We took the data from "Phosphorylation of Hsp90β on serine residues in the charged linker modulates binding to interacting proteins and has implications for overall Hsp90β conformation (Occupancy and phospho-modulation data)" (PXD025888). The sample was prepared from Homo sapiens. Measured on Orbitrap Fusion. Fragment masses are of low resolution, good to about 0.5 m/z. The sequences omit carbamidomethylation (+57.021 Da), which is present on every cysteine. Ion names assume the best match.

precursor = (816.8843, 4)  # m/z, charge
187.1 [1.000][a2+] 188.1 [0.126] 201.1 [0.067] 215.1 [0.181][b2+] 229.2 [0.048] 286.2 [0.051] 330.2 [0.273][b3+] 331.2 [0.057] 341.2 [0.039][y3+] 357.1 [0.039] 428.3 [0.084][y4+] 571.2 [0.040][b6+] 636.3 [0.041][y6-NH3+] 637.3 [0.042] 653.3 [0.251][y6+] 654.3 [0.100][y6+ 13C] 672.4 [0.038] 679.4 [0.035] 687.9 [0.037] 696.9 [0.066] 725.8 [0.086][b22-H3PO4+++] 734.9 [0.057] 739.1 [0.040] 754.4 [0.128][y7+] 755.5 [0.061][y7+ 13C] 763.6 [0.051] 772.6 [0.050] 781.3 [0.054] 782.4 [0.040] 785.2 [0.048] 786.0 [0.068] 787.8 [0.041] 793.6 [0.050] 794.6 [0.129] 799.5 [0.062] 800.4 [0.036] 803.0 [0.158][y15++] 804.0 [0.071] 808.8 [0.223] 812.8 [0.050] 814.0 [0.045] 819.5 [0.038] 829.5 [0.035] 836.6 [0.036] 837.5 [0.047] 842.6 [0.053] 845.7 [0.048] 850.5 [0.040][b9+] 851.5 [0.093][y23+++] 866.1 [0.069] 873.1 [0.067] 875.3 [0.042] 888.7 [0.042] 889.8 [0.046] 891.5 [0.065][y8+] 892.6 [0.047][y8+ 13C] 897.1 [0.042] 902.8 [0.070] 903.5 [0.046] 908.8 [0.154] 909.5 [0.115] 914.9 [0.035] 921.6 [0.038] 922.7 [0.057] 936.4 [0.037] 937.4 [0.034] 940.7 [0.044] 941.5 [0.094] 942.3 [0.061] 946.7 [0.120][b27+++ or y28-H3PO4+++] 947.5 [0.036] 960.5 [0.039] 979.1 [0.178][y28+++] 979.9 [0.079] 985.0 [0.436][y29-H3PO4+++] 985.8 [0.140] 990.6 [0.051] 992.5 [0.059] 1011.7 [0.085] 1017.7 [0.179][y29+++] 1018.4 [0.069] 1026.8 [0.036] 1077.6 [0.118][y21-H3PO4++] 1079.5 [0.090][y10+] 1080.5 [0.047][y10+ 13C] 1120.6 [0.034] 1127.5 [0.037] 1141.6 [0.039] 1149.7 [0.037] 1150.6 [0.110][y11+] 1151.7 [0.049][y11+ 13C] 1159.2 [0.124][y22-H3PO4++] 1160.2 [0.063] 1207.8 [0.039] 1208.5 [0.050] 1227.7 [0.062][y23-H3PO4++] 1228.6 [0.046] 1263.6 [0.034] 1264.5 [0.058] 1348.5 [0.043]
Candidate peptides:
#1 TIDLGAAAHYTGDK[Label:13C(6)15N(2)]AS[Phospho]PDQNASTHTPQSSVK[Label:13C(6)15N(2)] (0.98)
Modifications: a heavy SILAC label on K14, phosphorylation on S16 and a heavy SILAC label on K31
Calculated mass: 3263.5067 Da
Matched intensity: 50%
Source protein: Clathrin interactor 1 (CLINT1, Q14677)
Residues: 284-314
Organism: Homo sapiens
Precursor neutral mass: 3263.508 Da